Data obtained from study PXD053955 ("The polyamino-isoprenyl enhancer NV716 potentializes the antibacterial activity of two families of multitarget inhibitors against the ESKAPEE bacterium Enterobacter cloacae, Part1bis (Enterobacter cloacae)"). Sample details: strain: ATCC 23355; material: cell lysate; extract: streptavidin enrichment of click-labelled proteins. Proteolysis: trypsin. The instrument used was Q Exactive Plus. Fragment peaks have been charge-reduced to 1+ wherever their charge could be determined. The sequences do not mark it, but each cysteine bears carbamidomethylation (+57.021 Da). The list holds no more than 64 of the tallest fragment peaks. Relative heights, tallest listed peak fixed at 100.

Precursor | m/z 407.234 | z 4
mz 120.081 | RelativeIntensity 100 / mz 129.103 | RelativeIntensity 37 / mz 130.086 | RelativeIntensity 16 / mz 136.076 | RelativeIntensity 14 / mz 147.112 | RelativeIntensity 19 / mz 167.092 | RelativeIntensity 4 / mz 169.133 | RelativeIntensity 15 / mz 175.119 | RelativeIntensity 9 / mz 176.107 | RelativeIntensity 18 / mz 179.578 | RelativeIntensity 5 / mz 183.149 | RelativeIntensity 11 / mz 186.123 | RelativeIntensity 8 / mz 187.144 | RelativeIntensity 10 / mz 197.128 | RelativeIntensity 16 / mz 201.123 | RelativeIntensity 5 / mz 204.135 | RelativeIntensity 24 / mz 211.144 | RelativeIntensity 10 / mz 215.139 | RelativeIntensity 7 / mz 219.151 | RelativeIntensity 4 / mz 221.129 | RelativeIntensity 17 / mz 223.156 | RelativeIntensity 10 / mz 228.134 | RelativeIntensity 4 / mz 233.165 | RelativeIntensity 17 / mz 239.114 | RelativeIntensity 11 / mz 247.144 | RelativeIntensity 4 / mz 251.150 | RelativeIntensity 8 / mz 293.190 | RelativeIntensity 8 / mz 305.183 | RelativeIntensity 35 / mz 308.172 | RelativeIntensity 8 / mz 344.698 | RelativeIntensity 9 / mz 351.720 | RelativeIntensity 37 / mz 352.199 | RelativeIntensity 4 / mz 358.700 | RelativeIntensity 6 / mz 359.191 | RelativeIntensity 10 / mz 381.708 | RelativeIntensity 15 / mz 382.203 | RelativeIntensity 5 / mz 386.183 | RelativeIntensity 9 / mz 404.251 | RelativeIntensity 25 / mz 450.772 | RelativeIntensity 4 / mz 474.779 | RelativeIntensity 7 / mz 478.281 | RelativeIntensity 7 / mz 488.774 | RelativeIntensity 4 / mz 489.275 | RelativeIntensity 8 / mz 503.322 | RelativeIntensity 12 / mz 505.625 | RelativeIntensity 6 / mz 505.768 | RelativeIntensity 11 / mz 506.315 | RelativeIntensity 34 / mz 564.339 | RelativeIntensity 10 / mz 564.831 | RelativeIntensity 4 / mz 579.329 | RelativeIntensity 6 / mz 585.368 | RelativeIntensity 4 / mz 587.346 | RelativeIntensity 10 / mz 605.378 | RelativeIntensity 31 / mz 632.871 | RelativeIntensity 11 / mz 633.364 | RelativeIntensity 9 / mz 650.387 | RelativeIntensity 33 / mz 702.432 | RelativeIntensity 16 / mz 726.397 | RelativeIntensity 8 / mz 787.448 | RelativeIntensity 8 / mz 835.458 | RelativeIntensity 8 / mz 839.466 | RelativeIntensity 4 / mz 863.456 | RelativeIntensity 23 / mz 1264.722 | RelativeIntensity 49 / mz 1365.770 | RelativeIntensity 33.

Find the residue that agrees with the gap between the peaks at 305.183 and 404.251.
The residue mass of valine (V) is 99.068, which matches the gap of 99.068.

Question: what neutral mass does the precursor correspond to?
1624.907 Da, i.e. (m/z − 1.00728) × 4.

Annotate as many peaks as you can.
147.11 = y1 +K; 204.14 = y2 +G; 305.18 = y3 +T; 404.25 = y4 +V; 503.32 = y5 +V; 650.39 = y6 +F; 787.45 = y7 +H; 450.77 = y8(2+) +L; 564.34 = y10(2+) +IN; 1264.72 = y11 +H; 632.87 = y11(2+); 1365.77 = y12 +T; 726.40 = b6; 488.77 = b8(2+) +LH; 129.10 = y1-18; 130.09 = y1-17; 186.12 = y2-18; 633.36 = y6-17; 233.17 = a2; 201.12 = internal VT; 219.15 = internal FV-28; 223.16 = internal HI-28; 228.13 = internal IN; 239.11 = internal TH; 247.14 = internal FV; 251.15 = internal HI; 352.20 = internal THI; 386.18 = internal FTH; 478.28 = internal HINL; 120.08 = Imm-F

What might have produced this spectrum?
1. LFTHINLHFVVTGK - confident, 99%

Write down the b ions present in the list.
b6 and b8.

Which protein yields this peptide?
OsmC family protein (DM877_15040, A0A411IYV2), residues 81 to 94; it is shared, with other genes numbering 5.